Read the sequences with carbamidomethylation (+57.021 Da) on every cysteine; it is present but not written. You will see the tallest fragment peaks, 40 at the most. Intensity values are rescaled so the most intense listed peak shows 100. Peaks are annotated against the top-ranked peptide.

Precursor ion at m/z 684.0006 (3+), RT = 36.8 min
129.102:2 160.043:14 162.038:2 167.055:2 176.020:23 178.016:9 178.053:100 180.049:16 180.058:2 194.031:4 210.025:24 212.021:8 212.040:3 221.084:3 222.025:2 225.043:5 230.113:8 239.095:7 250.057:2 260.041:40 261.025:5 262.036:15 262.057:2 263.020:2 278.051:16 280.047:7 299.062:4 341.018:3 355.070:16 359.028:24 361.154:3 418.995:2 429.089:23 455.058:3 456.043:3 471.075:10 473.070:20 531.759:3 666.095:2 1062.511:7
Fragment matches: 1062.511 y8+ | 531.759 y8++ | 230.113 b2+ | 361.154 b3+
Best match: TQMVALDGATPFQSHYQR - 60%
Observed mass: 2048.980 Da

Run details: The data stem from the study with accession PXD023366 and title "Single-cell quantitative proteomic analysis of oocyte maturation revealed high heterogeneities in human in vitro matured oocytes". Species of origin: Homo sapiens. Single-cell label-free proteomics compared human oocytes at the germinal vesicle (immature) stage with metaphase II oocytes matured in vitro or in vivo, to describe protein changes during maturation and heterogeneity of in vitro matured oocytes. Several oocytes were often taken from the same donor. Sample conditions: material: oocyte (single cell); time: metaphase II; treatment: in vivo maturation. The sample was digested using trypsin. Spectra were recorded on Q Exactive HF using HCD fragmentation.